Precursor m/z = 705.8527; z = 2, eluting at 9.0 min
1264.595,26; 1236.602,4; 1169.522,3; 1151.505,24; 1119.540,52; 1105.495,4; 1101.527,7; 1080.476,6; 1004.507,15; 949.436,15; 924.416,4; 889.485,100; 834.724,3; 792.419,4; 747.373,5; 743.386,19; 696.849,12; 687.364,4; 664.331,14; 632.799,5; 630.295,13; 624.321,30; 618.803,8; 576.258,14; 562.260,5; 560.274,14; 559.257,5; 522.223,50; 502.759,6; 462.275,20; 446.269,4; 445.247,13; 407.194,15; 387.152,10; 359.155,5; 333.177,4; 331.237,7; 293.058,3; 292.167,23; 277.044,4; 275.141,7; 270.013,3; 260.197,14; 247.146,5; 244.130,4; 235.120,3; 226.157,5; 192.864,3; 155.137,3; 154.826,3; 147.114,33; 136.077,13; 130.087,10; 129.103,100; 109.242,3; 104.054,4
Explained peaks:
y(1) +K 147.11
y(2) +L 260.20
y(3) +A 331.24
y(4) +M 462.28
y(6) +SD 664.33
y(8) +PK 889.49
y(8)++ 445.25
y(9) +D 1004.51
y(9)++ 502.76
y(10) +D 1119.54
y(10)++ 560.27
y(11)++ +K 624.32
b(2) +YK 292.17
b(3) +D 407.19
b(4) +D 522.22
b(6) +PK 747.37
b(8) +SD 949.44
b(9) +M 1080.48
b(10) +A 1151.51
b(10)++ 576.26
b(11) +L 1264.60
b(11)++ 632.80
y(1)-H2O 129.10
y(1)-NH3 130.09
y(10)-H2O 1101.53
b(2)-NH3 275.14
a(11) 1236.60
parent-H2O++ 696.85
internal PK 226.16
internal KD 244.13
internal KDD 359.16
internal PKSDM 559.26
internal PKSDMA 630.30
immonium M 104.05
immonium Y 136.08
Suggested sequence: YKDDPKSDMALK (very strong)
Modifications: none
Elemental formula: C61H99N15O21S
Error: +3.4 ppm
Cleavages seen: 9 of 11
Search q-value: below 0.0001
Protein match: Alanine--tRNA ligase (alaS, A0A8S0WYL7)
Protein positions: 260-271
Observed mass: 1409.691 Da
Order taken from the database: P5-K6, S7-D8

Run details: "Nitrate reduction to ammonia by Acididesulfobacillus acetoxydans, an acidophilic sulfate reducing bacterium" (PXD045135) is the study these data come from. The sample was taken from Acididesulfobacillus acetoxydans. Sample details: strain: DSM 29876; material: cells; medium: anoxic basal medium with glycerol and yeast extract; time: mid-exponential phase; treatment: nitrate as electron acceptor (20 mM nitrate). Enzyme used for proteolysis: trypsin. Acquisition: HCD on Orbitrap Exploris 480.